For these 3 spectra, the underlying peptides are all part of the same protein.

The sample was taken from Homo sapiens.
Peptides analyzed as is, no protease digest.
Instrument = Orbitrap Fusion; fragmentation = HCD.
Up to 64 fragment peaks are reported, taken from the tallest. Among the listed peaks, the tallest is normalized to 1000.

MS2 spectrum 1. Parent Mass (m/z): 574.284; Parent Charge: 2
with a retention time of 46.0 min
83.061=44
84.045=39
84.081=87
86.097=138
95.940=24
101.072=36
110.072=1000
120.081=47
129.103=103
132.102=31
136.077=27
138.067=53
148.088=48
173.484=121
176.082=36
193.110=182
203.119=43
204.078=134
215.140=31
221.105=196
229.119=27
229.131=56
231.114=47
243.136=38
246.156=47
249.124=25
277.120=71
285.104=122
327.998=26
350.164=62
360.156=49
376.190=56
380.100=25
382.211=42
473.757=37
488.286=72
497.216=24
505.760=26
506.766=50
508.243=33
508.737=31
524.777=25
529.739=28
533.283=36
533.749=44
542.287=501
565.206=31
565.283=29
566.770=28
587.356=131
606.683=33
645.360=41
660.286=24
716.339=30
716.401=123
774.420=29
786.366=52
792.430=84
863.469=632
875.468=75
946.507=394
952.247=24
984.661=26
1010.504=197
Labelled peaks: 246.156 y2, 488.286 y4, 587.356 y5, 716.401 y6, 863.469 y7, 1010.504 y8, 505.760 y8++, 285.104 b2, 660.286 b5, 229.131 y2-NH3, 946.507 y8-CH4SO, 473.757 y8-CH4SO++, 221.105 b2-CH4SO, 497.216 b4-CH4SO, 542.287 parent-CH4SO++, 565.283 parent-H2O++, 215.140 LE-CO internal, 229.119 EV internal, 243.136 LE internal, 249.124 FE-CO internal, 277.120 FE internal, 376.190 FEV internal, 84.045 imm(E-H2O), 86.097 imm(L/I), 110.072 imm(H), 120.081 imm(F)
Leading candidate: HM[+15.9949]FEVLERA (confidence 0.99)

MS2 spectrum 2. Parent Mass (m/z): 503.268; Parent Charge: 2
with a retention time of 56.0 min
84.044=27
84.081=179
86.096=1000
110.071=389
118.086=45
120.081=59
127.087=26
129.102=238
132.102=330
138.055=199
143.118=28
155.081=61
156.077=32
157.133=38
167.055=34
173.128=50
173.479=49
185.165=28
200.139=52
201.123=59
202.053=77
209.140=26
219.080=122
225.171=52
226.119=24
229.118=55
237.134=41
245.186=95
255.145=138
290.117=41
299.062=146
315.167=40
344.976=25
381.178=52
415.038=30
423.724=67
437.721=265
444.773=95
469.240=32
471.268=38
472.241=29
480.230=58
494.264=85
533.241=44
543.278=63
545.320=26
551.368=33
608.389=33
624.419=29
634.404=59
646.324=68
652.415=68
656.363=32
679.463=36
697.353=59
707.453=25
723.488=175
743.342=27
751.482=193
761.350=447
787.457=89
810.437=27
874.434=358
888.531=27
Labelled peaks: 132.102 y1, 245.186 y2, 787.457 y7, 219.080 b2, 290.117 b3, 533.241 b5, 646.324 b6, 761.350 b7, 381.178 b7++, 874.434 b8, 437.721 b8++, 155.081 b2-CH4SO, 226.119 b3-CH4SO, 469.240 b5-CH4SO, 697.353 b7-CH4SO, 743.342 b7-H2O, 810.437 b8-CH4SO, 471.268 parent-CH4SO++, 494.264 parent-H2O++, 200.139 AK internal, 201.123 DI-CO internal, 229.118 DI internal, 315.167 AKD internal, 472.241 KDID internal, 84.081 imm(K-NH3), 86.096 imm(L/I)
Leading candidate: AM[+15.9949]AKDIDLL (confidence 0.99)

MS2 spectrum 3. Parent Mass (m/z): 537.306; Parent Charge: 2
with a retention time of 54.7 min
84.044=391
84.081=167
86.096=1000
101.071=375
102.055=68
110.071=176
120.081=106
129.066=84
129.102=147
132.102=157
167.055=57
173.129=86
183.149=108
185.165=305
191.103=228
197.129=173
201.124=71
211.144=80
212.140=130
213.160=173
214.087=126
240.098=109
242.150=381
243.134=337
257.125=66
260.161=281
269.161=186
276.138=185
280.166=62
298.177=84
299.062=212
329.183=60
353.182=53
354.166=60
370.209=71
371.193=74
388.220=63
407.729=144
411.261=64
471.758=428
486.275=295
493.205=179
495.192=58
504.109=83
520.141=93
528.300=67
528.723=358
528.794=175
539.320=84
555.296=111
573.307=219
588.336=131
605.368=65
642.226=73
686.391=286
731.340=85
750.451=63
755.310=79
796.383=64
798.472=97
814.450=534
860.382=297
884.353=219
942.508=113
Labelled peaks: 132.102 y1, 260.161 y2, 388.220 y3, 588.336 y5, 798.472 y7, 276.138 b2, 486.275 b4, 573.307 b5, 686.391 b6, 814.450 b7, 407.729 b7++, 942.508 b8, 471.758 b8++, 242.150 y2-H2O, 243.134 y2-NH3, 370.209 y3-H2O, 371.193 y3-NH3, 212.140 b2-CH4SO, 555.296 b5-H2O, 750.451 b7-CH4SO, 528.300 parent-H2O++, 528.794 parent-NH3++, 173.129 IS-CO internal, 183.149 PI-CO internal, 201.124 IS internal, 211.144 PI internal, 257.125 QQ internal, 280.166 PIS-H2O internal, 298.177 PIS internal, 329.183 SLQ internal, 411.261 PISL internal, 539.320 PISLQ internal, 84.044 imm(Q-NH3), 84.081 imm(K-NH3), 86.096 imm(L/I), 101.071 imm(Q)
Leading candidate: KM[+15.9949]PISLQQI (confidence 0.99)

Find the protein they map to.
Protein polybromo-1 (PBRM1, Q86U86).